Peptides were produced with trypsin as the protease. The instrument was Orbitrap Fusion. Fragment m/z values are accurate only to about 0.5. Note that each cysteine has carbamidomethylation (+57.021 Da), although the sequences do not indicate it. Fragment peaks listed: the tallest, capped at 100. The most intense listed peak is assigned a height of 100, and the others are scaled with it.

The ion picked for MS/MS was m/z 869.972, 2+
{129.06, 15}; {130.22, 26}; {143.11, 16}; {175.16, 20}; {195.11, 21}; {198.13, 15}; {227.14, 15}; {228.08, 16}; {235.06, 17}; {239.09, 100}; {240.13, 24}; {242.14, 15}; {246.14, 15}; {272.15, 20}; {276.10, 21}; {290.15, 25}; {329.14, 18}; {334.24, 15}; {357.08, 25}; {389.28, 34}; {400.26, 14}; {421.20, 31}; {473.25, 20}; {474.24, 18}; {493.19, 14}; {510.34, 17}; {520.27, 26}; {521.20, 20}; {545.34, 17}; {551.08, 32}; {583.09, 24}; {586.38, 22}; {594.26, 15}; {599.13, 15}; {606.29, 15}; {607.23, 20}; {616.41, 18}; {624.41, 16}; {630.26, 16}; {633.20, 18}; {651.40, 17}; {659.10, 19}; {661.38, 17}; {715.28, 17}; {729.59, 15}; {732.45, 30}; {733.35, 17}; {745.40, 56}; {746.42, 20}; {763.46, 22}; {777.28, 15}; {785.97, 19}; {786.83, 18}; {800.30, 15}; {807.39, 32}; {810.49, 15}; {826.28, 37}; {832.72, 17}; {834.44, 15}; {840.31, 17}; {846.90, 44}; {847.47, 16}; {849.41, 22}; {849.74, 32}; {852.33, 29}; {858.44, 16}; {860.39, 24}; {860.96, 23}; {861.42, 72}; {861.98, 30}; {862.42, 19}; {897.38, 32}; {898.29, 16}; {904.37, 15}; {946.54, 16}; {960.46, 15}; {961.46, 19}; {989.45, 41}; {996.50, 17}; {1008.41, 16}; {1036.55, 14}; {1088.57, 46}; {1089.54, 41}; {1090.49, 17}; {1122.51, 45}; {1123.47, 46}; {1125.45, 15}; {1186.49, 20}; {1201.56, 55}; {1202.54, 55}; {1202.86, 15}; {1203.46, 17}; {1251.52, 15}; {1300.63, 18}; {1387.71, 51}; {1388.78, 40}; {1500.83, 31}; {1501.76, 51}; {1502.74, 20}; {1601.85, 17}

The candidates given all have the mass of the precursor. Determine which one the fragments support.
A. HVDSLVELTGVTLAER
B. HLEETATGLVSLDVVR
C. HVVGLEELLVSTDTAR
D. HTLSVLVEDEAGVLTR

(D)
b and y ions matched: 11 for A, 4 for B, 7 for C and 19 for D.

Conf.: 0.99
Fragment ions:
175.16  y1
239.09  b2
276.10  y2
334.24  b3-18
389.28  y3
421.20  b4-18
510.34  a5
520.27  b5-18
545.34  y5
616.41  y6
651.40  b6
732.45  b7-18 or b14^2+
745.40  y7
746.42  y7 13C
860.39  y8
860.96  precursor-18^2+
989.45  y9
1088.57  y10
1123.47  b10
1201.56  y11
1251.52  b12
1300.63  y12
1387.71  y13
1388.78  y13 13C
1500.83  y14
1601.85  y15